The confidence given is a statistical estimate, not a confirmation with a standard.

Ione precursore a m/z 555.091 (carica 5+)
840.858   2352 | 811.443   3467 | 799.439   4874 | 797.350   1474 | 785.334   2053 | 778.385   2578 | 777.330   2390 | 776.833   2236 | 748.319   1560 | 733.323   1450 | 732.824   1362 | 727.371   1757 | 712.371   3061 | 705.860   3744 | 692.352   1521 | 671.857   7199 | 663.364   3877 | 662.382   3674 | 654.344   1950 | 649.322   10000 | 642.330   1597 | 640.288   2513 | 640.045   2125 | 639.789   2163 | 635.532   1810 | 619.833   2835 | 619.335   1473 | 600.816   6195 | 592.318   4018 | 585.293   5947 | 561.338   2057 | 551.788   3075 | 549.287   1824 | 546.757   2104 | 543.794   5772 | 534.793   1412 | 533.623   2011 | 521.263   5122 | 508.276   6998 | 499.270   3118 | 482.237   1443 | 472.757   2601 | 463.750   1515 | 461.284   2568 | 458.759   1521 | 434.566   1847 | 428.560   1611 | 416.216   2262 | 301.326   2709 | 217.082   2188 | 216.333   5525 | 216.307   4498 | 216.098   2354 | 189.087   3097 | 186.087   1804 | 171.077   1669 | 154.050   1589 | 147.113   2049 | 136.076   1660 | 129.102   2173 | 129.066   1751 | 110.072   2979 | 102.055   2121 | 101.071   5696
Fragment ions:
671.857 y12²⁺
508.276 b9²⁺
600.816 b11²⁺
543.794 b10²⁺
101.071 imm. Q
799.439 y7
662.382 y6
499.270 b9-H2O²⁺
110.072 imm. H
619.833 y11-NH3²⁺
472.757 b8²⁺
416.216 b7²⁺
102.055 a1
561.338 y5
434.566 b12³⁺
727.371 y13-NH3²⁺
642.330 b12-H2O²⁺
463.750 b8-H2O²⁺
619.335 y11-H2O²⁺
534.793 b10-H2O²⁺
Hits: {"EVHRHTALAANTQSQQSIHTTTLAR": "good"}
PTMs: none | Elemental formula: C115H191N41O39 | Calculated mass: 2770.4223 Da | Matched intensity: 37% | Cleavages seen: 10 of 24 | Protein match: WD repeat-containing protein 7 (Wdr7, Q920I9) | Protein positions: 1276-1300 | Organism: Mus musculus | Residues the ladder does not order: E1-A7, S14-I18, T21-R25

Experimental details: Material from Mus musculus was analysed. Enzyme used for proteolysis: trypsin. Run on Q Exactive HF, fragmented with HCD.